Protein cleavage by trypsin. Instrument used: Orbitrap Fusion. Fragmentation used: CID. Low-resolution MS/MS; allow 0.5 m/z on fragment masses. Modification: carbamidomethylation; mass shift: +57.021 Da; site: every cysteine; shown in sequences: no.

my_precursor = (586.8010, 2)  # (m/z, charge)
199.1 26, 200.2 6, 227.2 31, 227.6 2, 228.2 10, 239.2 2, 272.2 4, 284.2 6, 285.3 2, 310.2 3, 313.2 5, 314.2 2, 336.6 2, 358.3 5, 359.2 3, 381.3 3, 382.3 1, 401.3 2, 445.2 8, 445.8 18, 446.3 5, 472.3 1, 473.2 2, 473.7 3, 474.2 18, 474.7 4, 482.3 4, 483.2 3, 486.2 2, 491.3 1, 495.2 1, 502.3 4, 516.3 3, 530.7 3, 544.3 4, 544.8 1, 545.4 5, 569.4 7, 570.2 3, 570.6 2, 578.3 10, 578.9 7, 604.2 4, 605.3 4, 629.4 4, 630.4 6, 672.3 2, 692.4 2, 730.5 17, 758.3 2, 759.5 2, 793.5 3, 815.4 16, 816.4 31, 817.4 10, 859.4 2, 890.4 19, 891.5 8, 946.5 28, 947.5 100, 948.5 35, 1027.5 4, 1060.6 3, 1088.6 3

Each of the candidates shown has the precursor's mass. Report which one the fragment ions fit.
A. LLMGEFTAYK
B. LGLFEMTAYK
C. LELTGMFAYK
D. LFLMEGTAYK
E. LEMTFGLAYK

The answer is A.

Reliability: 99%
Fragment matches:
199.1 a2
227.2 b2
310.2 y2
358.3 b3
381.3 y3
474.2 y8^2+
482.3 y4
516.3 a5
544.3 b5
629.4 y5
815.4 y7
946.5 y8